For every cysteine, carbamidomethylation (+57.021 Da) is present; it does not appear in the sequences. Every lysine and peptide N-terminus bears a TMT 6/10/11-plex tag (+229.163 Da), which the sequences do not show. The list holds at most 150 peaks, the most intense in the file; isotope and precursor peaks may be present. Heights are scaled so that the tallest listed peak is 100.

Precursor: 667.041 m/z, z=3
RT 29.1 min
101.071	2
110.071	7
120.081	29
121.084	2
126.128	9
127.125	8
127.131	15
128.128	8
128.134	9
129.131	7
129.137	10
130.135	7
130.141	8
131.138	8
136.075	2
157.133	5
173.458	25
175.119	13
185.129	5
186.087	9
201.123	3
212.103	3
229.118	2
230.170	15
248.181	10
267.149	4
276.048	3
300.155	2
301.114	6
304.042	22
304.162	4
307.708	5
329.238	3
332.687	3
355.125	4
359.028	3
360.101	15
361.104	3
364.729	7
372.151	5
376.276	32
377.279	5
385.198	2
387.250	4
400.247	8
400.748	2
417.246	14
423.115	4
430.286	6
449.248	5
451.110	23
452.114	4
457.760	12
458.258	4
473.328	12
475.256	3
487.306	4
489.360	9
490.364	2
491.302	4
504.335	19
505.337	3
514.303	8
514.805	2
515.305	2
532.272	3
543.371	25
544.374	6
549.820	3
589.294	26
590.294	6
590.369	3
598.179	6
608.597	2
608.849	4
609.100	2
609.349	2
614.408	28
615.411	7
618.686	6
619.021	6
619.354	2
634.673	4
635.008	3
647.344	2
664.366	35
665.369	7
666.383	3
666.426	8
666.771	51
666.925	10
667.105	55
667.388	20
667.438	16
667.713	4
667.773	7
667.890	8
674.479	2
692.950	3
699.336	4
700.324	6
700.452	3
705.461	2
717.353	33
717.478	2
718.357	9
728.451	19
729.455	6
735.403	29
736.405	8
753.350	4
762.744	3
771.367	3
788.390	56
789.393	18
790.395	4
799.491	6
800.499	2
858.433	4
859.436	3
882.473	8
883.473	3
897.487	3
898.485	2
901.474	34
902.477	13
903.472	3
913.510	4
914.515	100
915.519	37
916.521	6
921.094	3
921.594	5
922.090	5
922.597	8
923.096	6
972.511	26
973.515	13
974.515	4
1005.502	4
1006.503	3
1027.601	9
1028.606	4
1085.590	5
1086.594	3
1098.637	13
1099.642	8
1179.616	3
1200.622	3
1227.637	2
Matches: {"VTIANADLALAQGDIER": "99%"}
Elemental formula: C83[13C]4H148N23[15N]O29 | Bonds covered: 16 of 16 | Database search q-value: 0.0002 | Protein match: Tetratricopeptide repeat protein 21B (TTC21B, Q7Z4L5) | Position in protein: 656-672 | Taxon: Homo sapiens | Observed mass: 1998.101 Da
Peak annotations: immonium Q at 101.07 | reporter ion at 126.13 | reporter ion at 127.13 | reporter ion at 127.13 | reporter ion at 128.13 | reporter ion at 128.13 | reporter ion at 129.13 | reporter ion at 129.14 | reporter ion at 130.14 | reporter ion at 130.14 | reporter ion at 131.14 | IA-CO internal at 157.13 | y1 at 175.12 | IA internal at 185.13 | AN internal at 186.09 | DL-CO internal at 201.12 | DL internal at 229.12 | cleaved tag at 230.17 | ADL internal at 300.16 | NAD internal at 301.11 | y2 at 304.16 | b1 at 329.24 | ANAD internal at 372.15 | y3 at 417.25 | b2 at 430.29 | y4 at 532.27 | b3 at 543.37 | b3 13C at 544.37 | y5 at 589.29 | y5 13C at 590.29 | b4 at 614.41 | b4 13C at 615.41 | y6-H2O at 699.34 | y6-NH3 at 700.32 | a5 at 700.45 | y6 at 717.35 | y6 13C at 718.36 | b5 at 728.45 | b5 13C at 729.46 | y7-NH3 at 771.37 | y7 at 788.39 | y7 13C at 789.39 | y7 13C2 at 790.40 | b6 at 799.49 | b6 13C at 800.50 | b7-NH3 at 897.49 | b7-NH3 13C at 898.49 | y8 at 901.47 | y8 13C at 902.48 | y8 13C2 at 903.47 | b7 at 914.52 | b7 13C at 915.52 | b7 13C2 at 916.52 | y9 at 972.51 | y9 13C at 973.52 | y9 13C2 at 974.52 | b8 at 1027.60 | b8 13C at 1028.61 | y10 at 1085.59 | y10 13C at 1086.59 | b9 at 1098.64 | b9 13C at 1099.64 | y11 at 1200.62

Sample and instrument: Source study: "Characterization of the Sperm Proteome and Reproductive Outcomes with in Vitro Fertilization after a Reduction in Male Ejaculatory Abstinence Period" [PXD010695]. The sample was taken from Homo sapiens. Experimental condition: material: sperm from semen; clinical group: normal. The digestion used trypsin. MS2 spectra: HCD, acquired on Orbitrap Fusion.